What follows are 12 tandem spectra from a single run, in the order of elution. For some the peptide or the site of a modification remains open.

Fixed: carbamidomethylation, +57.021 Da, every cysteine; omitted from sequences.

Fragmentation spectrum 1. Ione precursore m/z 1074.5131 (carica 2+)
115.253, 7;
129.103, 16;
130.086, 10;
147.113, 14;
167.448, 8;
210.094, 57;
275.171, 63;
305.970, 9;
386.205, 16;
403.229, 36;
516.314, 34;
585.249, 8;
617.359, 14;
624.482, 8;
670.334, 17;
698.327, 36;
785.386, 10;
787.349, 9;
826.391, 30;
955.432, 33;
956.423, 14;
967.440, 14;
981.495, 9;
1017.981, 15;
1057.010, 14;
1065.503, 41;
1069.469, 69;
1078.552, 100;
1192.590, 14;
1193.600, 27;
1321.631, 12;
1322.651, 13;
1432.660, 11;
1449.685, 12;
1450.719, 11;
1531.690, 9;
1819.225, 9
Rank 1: ITGMTGHQENPGSGYTLQGAK at M+1 99%
Matched intensity: 76%
Fragment annotation:
1078.552	y11
1069.469	b10
275.171	y3
1065.503	precursor-NH3++
698.327	b7
403.229	y4
516.314	y5
955.432	b9
826.391	b8
1193.600	y12 iso1
670.334	a7
386.205	y4-NH3
129.103	y1-H2O
1192.590	y12
147.113	y1
956.423	b19-H2O++
617.359	y6
1321.631	y13
1449.685	y14
1432.660	y14-NH3
130.086	y1-NH3
981.495	y10

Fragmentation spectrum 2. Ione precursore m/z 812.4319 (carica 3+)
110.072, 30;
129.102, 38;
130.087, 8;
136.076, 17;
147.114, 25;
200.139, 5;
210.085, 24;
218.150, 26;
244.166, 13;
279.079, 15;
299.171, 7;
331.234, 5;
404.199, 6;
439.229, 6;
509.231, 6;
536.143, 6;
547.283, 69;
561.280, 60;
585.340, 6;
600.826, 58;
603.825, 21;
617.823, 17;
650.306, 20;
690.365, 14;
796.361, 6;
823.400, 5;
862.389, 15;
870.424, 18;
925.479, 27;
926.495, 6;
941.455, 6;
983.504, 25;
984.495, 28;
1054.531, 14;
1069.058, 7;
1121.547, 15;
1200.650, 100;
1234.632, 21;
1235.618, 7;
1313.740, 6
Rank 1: IGQGTKPGMGGHLPGEKVTEEIAK at M+1 90%
Matched intensity: 62%
Fragment annotation:
1200.650	y11
561.280	b12++
600.826	y11++
129.102	y1-H2O
110.072	H immonium
984.495	b11
925.479	y18++
218.150	y2
147.114	y1
1234.632	b13
617.823	b13++
1121.547	b12
690.365	y6
130.087	y1-NH3
299.171	b3
585.340	b6
439.229	b5-H2O
1313.740	y12
200.139	y2-H2O
331.234	y3

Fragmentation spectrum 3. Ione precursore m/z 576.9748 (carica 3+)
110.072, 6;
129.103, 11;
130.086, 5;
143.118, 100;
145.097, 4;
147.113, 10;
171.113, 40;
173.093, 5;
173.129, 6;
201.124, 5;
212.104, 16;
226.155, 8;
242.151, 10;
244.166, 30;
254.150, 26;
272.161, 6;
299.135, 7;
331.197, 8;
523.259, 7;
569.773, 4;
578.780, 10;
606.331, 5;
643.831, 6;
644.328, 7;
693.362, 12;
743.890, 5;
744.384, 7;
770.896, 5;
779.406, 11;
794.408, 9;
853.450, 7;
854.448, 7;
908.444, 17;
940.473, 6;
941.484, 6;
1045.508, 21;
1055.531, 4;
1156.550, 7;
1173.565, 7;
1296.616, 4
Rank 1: AVATVIQHNTSGFASPK at M+1 99%
Matched intensity: 86%
Fragment annotation:
143.118	a2
171.113	b2
244.166	y2
254.150	internal-VAT-H2O
1045.508	y10
908.444	y9
693.362	y7
779.406	y15++
129.103	y1-H2O
242.151	b3
147.113	y1
578.780	y11-NH3++
794.408	y8
226.155	y2-H2O
331.197	y3
1156.550	y11-NH3
644.328	y12++ iso1
523.259	y10++
1173.565	y11
173.129	internal-TV-CO
272.161	internal-VAT
110.072	H immonium
643.831	y12++
606.331	y6
743.890	y14++
201.124	internal-TV
173.093	internal-AT
130.086	y1-NH3
770.896	y15-NH3++
145.097	internal-AT-CO

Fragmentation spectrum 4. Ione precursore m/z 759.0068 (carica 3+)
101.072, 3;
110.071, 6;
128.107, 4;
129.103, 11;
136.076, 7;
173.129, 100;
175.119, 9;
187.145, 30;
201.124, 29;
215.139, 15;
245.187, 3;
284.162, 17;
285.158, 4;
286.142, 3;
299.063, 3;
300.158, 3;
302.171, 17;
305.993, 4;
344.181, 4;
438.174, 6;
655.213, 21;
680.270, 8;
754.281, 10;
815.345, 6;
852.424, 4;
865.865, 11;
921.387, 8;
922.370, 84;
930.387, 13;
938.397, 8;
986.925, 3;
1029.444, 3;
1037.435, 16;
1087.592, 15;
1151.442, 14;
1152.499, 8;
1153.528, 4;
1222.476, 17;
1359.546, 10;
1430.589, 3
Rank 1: SITLETAQAHANDPAVCCCR at M+1 99%
Matched intensity: 82%
Fragment annotation:
173.129	a2
922.370	y7
187.145	internal-IT-CO
201.124	b2
655.213	y4
284.162	b3-H2O
302.171	b3
1222.476	y10
215.139	internal-IT
1151.442	y9
930.387	y16++
865.865	y15++
754.281	y5
1359.546	y11
175.119	y1
680.270	y11++
921.387	y16-H2O++
438.174	internal-HAND
110.071	H immonium
815.345	y14++
344.181	internal-TLE
986.925	y17++
101.072	Q immonium
1430.589	y12

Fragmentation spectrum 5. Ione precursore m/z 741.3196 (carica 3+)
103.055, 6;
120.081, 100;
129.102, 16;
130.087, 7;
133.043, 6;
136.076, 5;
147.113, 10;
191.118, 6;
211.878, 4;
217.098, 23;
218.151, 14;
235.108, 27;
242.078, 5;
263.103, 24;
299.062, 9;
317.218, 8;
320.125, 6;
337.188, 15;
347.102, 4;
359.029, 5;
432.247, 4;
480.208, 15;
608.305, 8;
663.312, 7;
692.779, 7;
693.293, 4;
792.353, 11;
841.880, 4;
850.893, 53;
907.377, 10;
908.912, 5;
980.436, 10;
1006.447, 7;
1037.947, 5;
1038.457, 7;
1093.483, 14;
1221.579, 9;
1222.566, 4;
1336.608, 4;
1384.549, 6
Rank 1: FDGSDPN[-17.0265]GLDKSVDECADVAK 70%
Fragment annotation:
120.081	F immonium
850.893	y16++
235.108	a2
263.103	b2
129.102	y1-H2O
480.208	internal-PN[-17.0265]GLD
218.151	y2
1093.483	y10
792.353	y7
907.377	y8
147.113	y1
980.436	y19++
1221.579	y11
317.218	y3
608.305	internal-PN[-17.0265]GLDK
1038.457	y20++ iso1
130.087	y1-NH3
1006.447	y9
663.312	y6
133.043	C(cam) immonium
320.125	b3
1037.947	y20++
347.102	internal-CAD
1336.608	y12
432.247	y4
841.880	y16-H2O++

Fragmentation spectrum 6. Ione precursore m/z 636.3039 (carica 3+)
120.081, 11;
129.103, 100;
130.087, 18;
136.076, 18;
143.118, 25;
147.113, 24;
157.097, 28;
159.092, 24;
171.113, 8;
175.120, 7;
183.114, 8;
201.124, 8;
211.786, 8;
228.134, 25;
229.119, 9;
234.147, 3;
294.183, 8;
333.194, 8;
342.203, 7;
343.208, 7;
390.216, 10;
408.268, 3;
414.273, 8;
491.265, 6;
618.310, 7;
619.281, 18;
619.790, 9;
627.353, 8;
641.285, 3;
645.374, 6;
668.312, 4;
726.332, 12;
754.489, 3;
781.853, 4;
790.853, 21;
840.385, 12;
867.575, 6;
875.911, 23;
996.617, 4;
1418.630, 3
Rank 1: GVAVEVDD[-18.0106]RDNYTTGWK 35%; alternatively GVAVEVDDRD[-18.0106]NYTTGWK 35%; alternatively GVAVEVDDRDNYT[-18.0106]TGWK 5%; alternatively GVAVEVD[-18.0106]DRDNYTTGWK 5%
Fragment annotation, taking the likeliest candidate:
129.103	a2
157.097	b2
228.134	b3
143.118	internal-VA-CO
147.113	y1
159.092	W immonium
875.911	y15++
790.853	y13++
136.076	Y immonium
130.087	y1-NH3
619.281	y10++
726.332	y12++
840.385	y14++
390.216	y3
229.119	internal-VE
201.124	internal-VE-CO
333.194	y2
171.113	internal-VA
491.265	y4
781.853	y13-H2O++

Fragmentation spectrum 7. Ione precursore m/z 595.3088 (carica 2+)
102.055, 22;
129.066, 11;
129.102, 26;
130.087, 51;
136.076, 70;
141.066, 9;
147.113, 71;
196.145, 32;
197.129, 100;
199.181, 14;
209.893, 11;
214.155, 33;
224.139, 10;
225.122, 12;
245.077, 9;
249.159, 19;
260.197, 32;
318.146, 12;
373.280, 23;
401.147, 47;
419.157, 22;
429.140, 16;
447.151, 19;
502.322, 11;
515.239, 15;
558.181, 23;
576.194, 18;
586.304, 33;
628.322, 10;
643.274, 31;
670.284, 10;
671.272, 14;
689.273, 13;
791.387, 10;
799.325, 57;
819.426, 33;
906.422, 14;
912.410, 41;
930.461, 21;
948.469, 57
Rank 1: QLED[-18.0106]GYELIK 85%
Matched intensity: 60%
Fragment annotation:
147.113	y1
136.076	Y immonium
948.469	y8
799.325	b7-H2O
130.087	y1-NH3
912.410	b8-H2O
586.304	precursor-H2O++
819.426	y7
214.155	a2
260.197	y2
129.102	y1-H2O
373.280	y3
102.055	E immonium
930.461	y8-H2O
447.151	internal-ED[-18.0106]GY
671.272	b6-NH3
225.122	b2-NH3
502.322	y4
670.284	b6-H2O
224.139	b2-H2O

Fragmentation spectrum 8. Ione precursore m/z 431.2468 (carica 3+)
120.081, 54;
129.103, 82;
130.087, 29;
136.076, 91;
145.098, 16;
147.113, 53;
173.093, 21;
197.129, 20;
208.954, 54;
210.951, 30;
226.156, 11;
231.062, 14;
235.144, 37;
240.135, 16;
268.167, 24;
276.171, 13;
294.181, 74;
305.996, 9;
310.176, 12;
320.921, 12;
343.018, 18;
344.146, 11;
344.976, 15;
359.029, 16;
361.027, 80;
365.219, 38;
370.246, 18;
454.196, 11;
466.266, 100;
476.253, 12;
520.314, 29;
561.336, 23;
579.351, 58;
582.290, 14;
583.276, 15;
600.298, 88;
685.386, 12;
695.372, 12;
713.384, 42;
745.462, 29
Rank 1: KQIN[+0.9840]DILTAFK 95%
Matched intensity: 61%
Fragment annotation:
466.266	y4
600.298	b5
129.103	y1-H2O
294.181	y2
579.351	y5
120.081	b2-H2O++
147.113	y1
713.384	b6
365.219	y3
130.087	y1-NH3
561.336	y5-H2O
173.093	internal-TA
370.246	b3
145.098	internal-TA-CO
240.135	b2-NH3
583.276	b5-NH3
231.062	internal-N[+0.9840]D
582.290	b5-H2O
276.171	y2-H2O
695.372	b6-H2O
685.386	a6
344.146	internal-IN[+0.9840]D

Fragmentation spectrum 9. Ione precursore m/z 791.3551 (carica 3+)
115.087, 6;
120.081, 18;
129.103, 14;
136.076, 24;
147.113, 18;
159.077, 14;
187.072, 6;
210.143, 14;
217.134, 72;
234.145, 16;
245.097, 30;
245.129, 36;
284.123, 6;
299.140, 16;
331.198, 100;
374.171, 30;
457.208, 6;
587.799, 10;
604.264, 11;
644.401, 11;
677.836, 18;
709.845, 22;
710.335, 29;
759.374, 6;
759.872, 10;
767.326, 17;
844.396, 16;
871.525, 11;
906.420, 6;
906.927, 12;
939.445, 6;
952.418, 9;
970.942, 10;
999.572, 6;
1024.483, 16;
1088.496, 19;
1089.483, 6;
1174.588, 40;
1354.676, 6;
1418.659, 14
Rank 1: GEPFETEYPM[+15.9949]PNFDRVDPSK at M+1 90%
Matched intensity: 70%
Fragment annotation:
331.198	y3
217.134	internal-PF-CO
1174.588	y10
245.129	internal-PF
245.097	internal-PM[+15.9949]
374.171	internal-EPF
136.076	Y immonium
709.845	y12++
120.081	F immonium
147.113	y1
767.326	internal-PFETEY
234.145	y2
159.077	a2
129.103	y1-H2O
906.927	y15++ iso1
604.264	internal-PFETE
970.942	y16++
587.799	y10++
187.072	b2
906.420	y15++
1354.676	y12-CH4SO
284.123	b3

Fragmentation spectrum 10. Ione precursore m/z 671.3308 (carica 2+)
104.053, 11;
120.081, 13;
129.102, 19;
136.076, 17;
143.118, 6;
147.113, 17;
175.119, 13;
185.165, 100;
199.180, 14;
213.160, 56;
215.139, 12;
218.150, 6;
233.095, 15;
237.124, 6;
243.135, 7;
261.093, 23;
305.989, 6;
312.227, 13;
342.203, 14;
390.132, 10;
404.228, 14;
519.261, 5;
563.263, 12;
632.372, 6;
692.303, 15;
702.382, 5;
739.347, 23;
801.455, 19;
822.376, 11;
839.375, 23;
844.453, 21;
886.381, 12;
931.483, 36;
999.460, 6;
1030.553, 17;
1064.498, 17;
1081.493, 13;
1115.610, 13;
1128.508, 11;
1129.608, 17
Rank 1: VIELM[+15.9949]GYDWAK at M+1 99%
Matched intensity: 51%
Fragment annotation:
185.165	a2
213.160	b2
739.347	y6
129.102	y1-H2O
147.113	y1
136.076	Y immonium
342.203	b3
404.228	y3
886.381	y7
215.139	internal-IE-CO
822.376	y7-CH4SO
1128.508	y9
104.053	M immonium
243.135	internal-IE
218.150	y2
999.460	y8
519.261	y4

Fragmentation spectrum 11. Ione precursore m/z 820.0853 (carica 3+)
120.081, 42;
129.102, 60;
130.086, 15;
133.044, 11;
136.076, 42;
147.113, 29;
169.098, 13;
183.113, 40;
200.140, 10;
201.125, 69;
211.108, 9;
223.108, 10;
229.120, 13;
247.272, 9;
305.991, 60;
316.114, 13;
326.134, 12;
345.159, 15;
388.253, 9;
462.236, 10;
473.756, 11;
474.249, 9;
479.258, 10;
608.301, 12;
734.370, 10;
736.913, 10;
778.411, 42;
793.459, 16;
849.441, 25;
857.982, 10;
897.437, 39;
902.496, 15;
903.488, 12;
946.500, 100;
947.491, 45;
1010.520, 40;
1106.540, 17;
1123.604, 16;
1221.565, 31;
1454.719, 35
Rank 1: LKESFEYIIIDCPAGIEQGFK at M+1 99%
Matched intensity: 66%
Fragment annotation:
946.500	y9
201.125	internal-ID-CO
129.102	y1-H2O
778.411	y7
136.076	Y immonium
120.081	F immonium
1010.520	b8
897.437	b7
1221.565	y11
147.113	y1
849.441	y8
1106.540	y10
1123.604	b9
130.086	y1-NH3
169.098	internal-PA
229.120	internal-ID
608.301	y5
473.756	y9++
133.044	C(cam) immonium
734.370	b6
479.258	y4
462.236	y4-NH3

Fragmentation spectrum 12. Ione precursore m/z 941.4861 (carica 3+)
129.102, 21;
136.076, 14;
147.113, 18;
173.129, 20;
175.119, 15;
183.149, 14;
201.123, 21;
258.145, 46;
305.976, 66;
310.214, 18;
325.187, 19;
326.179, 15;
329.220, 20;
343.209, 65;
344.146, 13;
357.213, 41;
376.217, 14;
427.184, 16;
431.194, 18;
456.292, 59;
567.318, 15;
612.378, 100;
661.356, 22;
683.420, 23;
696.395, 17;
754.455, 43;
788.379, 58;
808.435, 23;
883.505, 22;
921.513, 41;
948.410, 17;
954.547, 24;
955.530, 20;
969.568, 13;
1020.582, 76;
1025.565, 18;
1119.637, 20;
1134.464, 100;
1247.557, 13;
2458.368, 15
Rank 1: SLGVPLVTGDIPGVAVVLGECPDAESAAK at M+1 90%
Matched intensity: 39%
Fragment annotation:
1134.464	y11
788.379	y8
258.145	b3
921.513	b10-H2O
357.213	b4
129.102	y1-H2O
201.123	b2
173.129	a2
329.220	a4
325.187	internal-PGVA
147.113	y1
310.214	internal-VPL
948.410	y9
376.217	y4
1247.557	y12

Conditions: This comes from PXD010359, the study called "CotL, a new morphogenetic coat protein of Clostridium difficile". Organism of origin: Clostridioides difficile 630. The proteins underwent trypsin digestion. The mass spectrometer used was Q Exactive HF, with HCD as the fragmentation method.